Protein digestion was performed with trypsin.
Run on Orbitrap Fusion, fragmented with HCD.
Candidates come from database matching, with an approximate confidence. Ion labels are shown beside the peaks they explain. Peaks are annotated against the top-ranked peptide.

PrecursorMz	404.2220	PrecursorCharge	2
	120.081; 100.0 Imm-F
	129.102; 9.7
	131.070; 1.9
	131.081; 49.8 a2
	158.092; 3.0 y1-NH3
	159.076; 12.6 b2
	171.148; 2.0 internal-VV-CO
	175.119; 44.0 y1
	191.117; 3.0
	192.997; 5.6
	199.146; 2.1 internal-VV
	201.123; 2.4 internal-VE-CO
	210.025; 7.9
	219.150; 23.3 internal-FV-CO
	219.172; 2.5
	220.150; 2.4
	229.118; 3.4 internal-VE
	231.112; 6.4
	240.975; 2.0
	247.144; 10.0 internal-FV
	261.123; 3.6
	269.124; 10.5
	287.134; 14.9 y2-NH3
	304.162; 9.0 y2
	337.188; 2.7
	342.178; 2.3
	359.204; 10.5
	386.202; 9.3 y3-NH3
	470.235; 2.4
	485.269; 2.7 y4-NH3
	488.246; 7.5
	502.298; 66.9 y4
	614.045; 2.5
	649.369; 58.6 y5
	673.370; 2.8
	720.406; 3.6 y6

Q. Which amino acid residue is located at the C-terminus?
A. R = arginine.

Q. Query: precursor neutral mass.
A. Applying (m/z − 1.00728) × 2 yields 806.429 Da.

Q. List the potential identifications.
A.
1. SAFVVER (prob. 0.99)